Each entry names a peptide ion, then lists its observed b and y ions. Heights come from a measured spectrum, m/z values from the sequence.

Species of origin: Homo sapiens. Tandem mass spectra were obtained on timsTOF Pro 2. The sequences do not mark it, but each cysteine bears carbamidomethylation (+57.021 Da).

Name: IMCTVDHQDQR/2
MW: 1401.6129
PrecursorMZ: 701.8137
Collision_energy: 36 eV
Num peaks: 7
303.178 100 y(2)
546.263 55 y(4)
683.322 90 y(5)
798.349 27 y(6)
897.417 52 y(7)
998.465 80 y(8)
1158.496 92 y(9)

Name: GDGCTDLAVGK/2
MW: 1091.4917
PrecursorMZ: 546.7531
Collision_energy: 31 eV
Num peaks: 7
303.203 23 y(3)
374.240 56 y(4)
487.324 100 y(5)
602.351 32 y(6)
606.182 32 b(6)
703.398 66 y(7)
920.451 71 y(9)

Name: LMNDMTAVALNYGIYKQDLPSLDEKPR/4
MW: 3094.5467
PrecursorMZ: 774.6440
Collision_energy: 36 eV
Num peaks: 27
245.132 42 b(2)
400.267 31 y(3)
471.256 95 y(8)^2
474.202 64 b(4)
527.798 40 y(9)^2
529.309 57 y(4)
644.336 62 y(5)
649.341 51 y(11)^2
757.420 100 y(6)
777.327 16 b(7)
794.920 60 y(13)^2
844.452 13 y(7)
851.462 32 y(14)^2
879.973 91 y(15)^2
941.505 53 y(8)
947.432 31 b(9)
961.505 81 y(16)^2
1018.526 73 y(17)^2
1054.589 55 y(9)
1060.517 64 b(10)
1075.068 26 y(18)^2
1110.587 64 y(19)^2
1126.558 52 b(20)^2
1160.121 100 y(20)^2
1169.616 27 y(10)
1195.639 53 y(21)^2
1246.163 90 y(22)^2

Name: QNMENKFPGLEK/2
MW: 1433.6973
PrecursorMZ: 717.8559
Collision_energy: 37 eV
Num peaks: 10
276.155 61 y(2)
389.239 100 y(3)
543.314 92 y(5)
617.235 26 b(5)
690.382 54 y(6)
818.477 49 y(7)
892.398 15 b(7)
932.520 74 y(8)
1159.556 13 b(10)
1192.603 12 y(10)

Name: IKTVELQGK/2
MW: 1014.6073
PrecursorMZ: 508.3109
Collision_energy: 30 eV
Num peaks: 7
332.193 62 y(3)
445.277 80 y(4)
571.345 58 b(5)
574.320 12 y(5)
673.388 62 y(6)
774.436 100 y(7)
902.531 13 y(8)

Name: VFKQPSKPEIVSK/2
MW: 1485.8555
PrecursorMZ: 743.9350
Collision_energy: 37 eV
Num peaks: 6
234.145 46 y(2)
247.144 81 b(2)
503.298 100 b(4)
887.520 40 y(8)
984.572 94 y(9)
1240.726 49 y(11)

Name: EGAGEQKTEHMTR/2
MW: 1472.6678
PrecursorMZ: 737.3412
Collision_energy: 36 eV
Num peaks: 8
315.130 20 b(4)
407.207 52 y(3)
544.266 16 y(4)
673.309 83 y(5)
774.356 86 y(6)
902.451 100 y(7)
1067.475 58 b(10)
1159.552 56 y(9)